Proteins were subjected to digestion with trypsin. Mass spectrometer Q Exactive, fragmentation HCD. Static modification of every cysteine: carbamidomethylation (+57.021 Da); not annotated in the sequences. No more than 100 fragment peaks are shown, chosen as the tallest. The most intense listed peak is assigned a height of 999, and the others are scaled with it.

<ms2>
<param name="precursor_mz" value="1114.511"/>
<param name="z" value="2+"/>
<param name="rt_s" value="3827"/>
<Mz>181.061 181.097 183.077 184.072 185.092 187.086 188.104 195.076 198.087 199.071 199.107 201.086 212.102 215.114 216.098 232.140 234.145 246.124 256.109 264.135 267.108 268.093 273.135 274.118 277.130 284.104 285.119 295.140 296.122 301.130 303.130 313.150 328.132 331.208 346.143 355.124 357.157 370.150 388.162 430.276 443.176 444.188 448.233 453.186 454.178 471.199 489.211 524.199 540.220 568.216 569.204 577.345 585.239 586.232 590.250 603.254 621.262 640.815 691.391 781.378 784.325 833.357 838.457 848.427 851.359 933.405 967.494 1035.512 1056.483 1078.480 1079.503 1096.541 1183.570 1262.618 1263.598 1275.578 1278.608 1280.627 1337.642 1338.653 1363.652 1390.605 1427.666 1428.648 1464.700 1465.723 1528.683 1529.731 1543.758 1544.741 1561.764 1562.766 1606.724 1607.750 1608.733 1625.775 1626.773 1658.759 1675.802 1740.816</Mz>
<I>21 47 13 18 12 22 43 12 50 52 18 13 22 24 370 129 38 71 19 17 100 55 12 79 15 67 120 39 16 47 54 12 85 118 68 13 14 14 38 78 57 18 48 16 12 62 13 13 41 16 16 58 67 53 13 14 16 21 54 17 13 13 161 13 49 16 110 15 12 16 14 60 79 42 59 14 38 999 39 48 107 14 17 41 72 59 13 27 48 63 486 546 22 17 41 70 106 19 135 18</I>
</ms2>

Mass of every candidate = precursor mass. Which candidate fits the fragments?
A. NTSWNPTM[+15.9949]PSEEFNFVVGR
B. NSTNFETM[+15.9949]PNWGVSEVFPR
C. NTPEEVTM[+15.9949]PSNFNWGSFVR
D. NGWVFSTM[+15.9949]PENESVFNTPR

A, that is, NTSWNPTM[+15.9949]PSEEFNFVVGR. Counting the matched b and y ions gives 17 for A, 1 for B, 2 for C and 0 for D.

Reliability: very high, 99%
Fragment assignments: 1280.63 -> y_11, 1562.77 -> y_14-64+i, 1561.76 -> y_14-64, 216.10 -> b_2, 838.46 -> y_7, 1675.80 -> y_15-64, 232.14 -> y_2, 285.12 -> b_3-18, 331.21 -> y_3, 967.49 -> y_8, 1626.77 -> y_14+i, 328.13 -> internal-PTM[+15.9949]-18, 274.12 -> internal-SW, 1183.57 -> y_10, 430.28 -> y_4, 246.12 -> internal-SW-28, 1625.78 -> y_14, 346.14 -> internal-PTM[+15.9949], 585.24 -> b_5-18, 471.20 -> b_4-18, 1096.54 -> y_9, 1263.60 -> y_11-17, 577.35 -> y_5, 443.18 -> internal-PSEE, 303.13 -> b_3, 691.39 -> y_6, 586.23 -> b_5-17, 199.07 -> b_2-17, 198.09 -> b_2-18, 181.10 -> internal-PT-18, 301.13 -> internal-WN, 188.10 -> a_2, 1262.62 -> y_11-18, 1608.73 -> y_14-17, 295.14 -> internal-NPT-18, 388.16 -> internal-SWN, 215.11 -> y_2-17, 212.10 -> internal-NP, 640.82 -> y_11^2, 256.11 -> internal-SW-18, 199.11 -> internal-PT, 1607.75 -> y_14-18, 1427.67 -> y_12, 370.15 -> internal-SWN-18, 603.25 -> b_5, 1079.50 -> y_9-17, 489.21 -> b_4, 590.25 -> internal-PSEEF, 784.33 -> b_7-17, 273.14 -> internal-WN-28, 185.09 -> internal-PS, 313.15 -> internal-NPT